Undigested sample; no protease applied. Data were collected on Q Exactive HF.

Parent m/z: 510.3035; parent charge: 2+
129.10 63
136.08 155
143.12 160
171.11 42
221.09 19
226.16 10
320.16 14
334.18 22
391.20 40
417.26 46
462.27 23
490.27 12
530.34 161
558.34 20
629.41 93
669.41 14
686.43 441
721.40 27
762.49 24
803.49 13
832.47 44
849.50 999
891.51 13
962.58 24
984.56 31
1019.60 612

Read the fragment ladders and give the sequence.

Precursor at m/z 510.3035 and 2+, hence neutral mass 1018.592 Da.

Start at 19.018 (water plus a proton) and follow the y series from the C-terminus:
y? 417.26: +398.24 = a stretch that the mass alone does not identify
y? 530.34: +113.08 = L/I
y? 629.41: +99.07 = V
y? 686.43: +57.02 = G
y? 849.50: +163.07 = Y
y? 962.58: +113.08 = L/I
The gap from the last y ion to the whole peptide (MH+) is 57.02, which corresponds to G

b ladder from the N-terminus, baseline proton = 1.007:
b2 171.11: +170.10 = possibly A + V, or G + L/I
b3 334.18: +163.07 = Y
b4 391.20: +57.02 = G
b5 490.27: +99.07 = V

Together the steps give GLYGVL<398.24>, with each open stretch written as its mass. Each L may be isoleucine.

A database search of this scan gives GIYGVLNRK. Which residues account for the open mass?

398.24 Da is NRK, whose residues add up to 398.239.
Calculated mass 1018.592 Da; observed 1018.592 Da.

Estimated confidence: 0.99
Annotated peaks: 417.26 y3, 530.34 y4, 629.41 y5, 686.43 y6, 849.50 y7, 962.58 y8, 171.11 b2, 334.18 b3, 391.20 b4, 490.27 b5, 129.10 y1-H2O, 669.41 y6-NH3, 832.47 y7-NH3, 143.12 a2, 462.27 a5, 1019.60 prec, 221.09 internal YG, 320.16 internal YGV, 136.08 Imm-Y